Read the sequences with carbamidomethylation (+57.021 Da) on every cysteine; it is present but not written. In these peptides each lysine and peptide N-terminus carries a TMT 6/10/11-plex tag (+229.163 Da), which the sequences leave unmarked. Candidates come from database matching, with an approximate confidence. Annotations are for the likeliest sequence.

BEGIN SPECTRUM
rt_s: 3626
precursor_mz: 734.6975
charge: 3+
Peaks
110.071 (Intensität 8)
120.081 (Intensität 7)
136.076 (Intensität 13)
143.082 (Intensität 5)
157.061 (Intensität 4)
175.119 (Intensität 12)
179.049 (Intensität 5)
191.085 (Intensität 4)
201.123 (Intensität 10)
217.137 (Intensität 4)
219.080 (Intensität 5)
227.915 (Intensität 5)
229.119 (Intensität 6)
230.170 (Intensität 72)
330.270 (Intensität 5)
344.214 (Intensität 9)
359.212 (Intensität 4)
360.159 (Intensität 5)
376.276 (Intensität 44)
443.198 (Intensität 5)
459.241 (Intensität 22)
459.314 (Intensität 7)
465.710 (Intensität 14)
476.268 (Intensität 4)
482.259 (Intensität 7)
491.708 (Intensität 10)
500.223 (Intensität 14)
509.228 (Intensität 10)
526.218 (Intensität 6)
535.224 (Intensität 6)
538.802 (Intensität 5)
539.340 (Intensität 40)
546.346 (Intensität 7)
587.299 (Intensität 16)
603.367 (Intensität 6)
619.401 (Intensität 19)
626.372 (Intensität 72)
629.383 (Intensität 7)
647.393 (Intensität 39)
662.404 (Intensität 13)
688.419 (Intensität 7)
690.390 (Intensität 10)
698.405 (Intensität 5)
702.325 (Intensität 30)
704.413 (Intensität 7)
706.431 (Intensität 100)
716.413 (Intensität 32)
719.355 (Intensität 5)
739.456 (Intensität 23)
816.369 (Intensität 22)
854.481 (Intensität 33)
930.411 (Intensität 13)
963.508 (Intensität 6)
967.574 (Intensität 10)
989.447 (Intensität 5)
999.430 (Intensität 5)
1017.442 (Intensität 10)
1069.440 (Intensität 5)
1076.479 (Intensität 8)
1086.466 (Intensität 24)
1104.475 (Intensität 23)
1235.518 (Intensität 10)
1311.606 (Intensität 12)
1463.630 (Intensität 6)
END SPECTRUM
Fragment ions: 136.076 is imm. Y, 191.085 is internal-SM-CO, 201.123 is internal-IS, 219.080 is internal-SM, 229.119 is internal-ID, 230.170 is intact tag, 344.214 is b1, 360.159 is internal-MID, 376.276 is y1, 459.241 is b2, 539.340 is y2, 587.299 is b3, 626.372 is y3, 702.325 is b4, 739.456 is y4, 816.369 is b5, 854.481 is y5, 930.411 is b6, 967.574 is y6, 989.447 is a7, 999.430 is b7-H2O, 1017.442 is b7, 1076.479 is a8, 1086.466 is b8-H2O, 1104.475 is b8, 1235.518 is b9, 1463.630 is b11
Top candidate: NDQDNNSSMIDISYK (prob. 0.99)
Protein: Intermembrane lipid transfer protein VPS13C (VPS13C, Q709C8) | Organism: Homo sapiens | Neutral mass: 2201.071 Da | Order not shown by the fragments: none

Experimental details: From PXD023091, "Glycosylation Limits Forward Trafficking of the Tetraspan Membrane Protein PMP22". The sample was prepared from Homo sapiens. The sample: strain: HEK293; material: cell lysate; treatment: anti-myc co-immunoprecipitation (PMP22 bait); extract: anti-myc immunoprecipitate; method: TMT 6-plex, MudPIT LC-MS/MS. Digestion of the proteins employed trypsin. Precursors were fragmented using HCD.